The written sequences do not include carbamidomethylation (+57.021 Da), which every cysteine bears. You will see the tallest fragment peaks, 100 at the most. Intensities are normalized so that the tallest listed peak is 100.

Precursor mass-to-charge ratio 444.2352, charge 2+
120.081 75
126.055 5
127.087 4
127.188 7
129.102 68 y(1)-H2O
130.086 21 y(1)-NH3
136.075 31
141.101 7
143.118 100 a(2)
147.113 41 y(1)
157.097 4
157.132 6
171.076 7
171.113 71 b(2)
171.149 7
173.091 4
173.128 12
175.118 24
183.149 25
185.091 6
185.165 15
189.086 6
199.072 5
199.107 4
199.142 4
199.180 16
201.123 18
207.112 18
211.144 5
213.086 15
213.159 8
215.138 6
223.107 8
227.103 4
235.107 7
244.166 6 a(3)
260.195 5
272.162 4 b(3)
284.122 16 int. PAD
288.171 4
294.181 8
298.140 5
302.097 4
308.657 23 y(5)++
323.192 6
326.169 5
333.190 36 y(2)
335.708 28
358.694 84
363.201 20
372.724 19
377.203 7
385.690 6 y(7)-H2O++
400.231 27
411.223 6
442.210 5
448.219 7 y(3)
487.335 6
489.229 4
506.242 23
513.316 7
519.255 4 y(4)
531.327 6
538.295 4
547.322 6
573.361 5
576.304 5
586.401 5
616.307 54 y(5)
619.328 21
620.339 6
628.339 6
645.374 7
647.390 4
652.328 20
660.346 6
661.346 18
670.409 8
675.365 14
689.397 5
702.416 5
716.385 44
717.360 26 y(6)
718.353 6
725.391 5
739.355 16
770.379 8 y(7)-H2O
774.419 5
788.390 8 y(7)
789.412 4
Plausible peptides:
1. VATPADWK, probability 99%
PTMs: none | Chemical formula: C41H62N10O12 | Mass error: +1.1 ppm | Bond coverage: 7 of 7 | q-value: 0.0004

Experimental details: Proteolytic enzyme: trypsin. The method of fragmentation was HCD.